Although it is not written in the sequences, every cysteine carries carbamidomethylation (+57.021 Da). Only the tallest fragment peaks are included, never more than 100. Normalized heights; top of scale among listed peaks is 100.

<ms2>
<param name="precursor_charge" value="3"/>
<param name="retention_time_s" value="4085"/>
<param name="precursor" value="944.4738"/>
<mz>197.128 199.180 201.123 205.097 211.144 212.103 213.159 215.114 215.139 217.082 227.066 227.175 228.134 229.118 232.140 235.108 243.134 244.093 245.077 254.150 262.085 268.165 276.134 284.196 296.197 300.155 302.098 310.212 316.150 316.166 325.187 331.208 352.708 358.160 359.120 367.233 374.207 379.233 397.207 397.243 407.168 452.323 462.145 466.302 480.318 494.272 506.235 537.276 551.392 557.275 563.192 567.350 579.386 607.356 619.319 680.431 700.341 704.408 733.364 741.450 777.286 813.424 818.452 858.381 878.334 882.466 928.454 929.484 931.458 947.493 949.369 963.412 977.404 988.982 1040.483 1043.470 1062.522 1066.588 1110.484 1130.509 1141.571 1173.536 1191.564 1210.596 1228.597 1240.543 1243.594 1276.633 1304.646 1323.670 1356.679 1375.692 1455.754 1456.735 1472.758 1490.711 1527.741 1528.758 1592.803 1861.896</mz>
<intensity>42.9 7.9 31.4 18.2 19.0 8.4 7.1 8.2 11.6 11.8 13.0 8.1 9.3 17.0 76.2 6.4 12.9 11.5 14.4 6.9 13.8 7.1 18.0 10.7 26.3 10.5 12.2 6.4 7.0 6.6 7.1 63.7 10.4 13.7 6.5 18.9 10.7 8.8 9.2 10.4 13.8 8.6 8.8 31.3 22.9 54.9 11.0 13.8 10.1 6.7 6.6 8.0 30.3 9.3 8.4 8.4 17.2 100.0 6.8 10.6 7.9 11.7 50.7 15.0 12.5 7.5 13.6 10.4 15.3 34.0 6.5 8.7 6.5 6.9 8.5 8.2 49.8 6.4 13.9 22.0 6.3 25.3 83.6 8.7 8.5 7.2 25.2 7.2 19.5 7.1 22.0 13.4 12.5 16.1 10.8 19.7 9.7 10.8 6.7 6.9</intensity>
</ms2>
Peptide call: LGIPVVTCWDSIDAIEDENPLYVGR (prob. 99%)
PTMs: only the fixed ones; Chemical formula: C126H195N31O41S; Intensity explained: 67%; Source protein: Acetolactate synthase isozyme 2 large subunit (ilvG_1, C7G9D7); Protein positions: 245-269; Stretches of unproven order: L1-I3, P4-V5, C8-D10, G24-R25
Matched peaks: y6 = 704.408; y10 = 1191.564; y2 = 232.140; y3 = 331.208; y4 = 494.272; y7 = 818.452; y9 = 1062.522; internal PV = 197.128; y8 = 947.493; internal VT = 201.123; b6 = 579.386; internal PVV = 296.197; b5 = 480.318; y13 = 1490.711; y11 = 1304.646; internal IP = 211.144; internal GIPV = 367.233; internal ID = 229.118; internal ED = 245.077; internal TC = 262.085; internal IED = 358.160; y12 = 1375.692; internal ED-H2O = 227.066; internal IE = 243.134; internal ED-CO = 217.082; internal IE-CO = 215.139; internal EN = 244.093; b14+i = 1528.758; b3 = 284.196; internal PLY = 374.207; internal IDA = 300.155; y8-H2O = 929.484; y6^2 = 352.708; internal PVVT = 397.243; a6 = 551.392; b14 = 1527.741; y5 = 607.356; internal CWD = 462.145; b11-H2O = 1210.596; a5 = 452.323; b11 = 1228.597; internal NP = 212.103; b7 = 680.431; y2-NH3 = 215.114; internal NPL = 325.187; internal GIP = 268.165; b12-H2O = 1323.670; internal DSI = 316.150; internal PVVTC = 557.275; internal TCWD = 563.192; internal DEN = 359.120; internal IPV = 310.212; b10 = 1141.571

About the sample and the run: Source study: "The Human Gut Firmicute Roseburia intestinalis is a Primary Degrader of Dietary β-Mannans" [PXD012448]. organism=Roseburia intestinalis L1-82. Experimental condition: strain: L1-82; genome: PRJNA30005; medium: YCFA with 0.5% glucose; time: mid-exponential phase. Cleaved with trypsin. Precursors were fragmented using HCD; instrument: Q Exactive.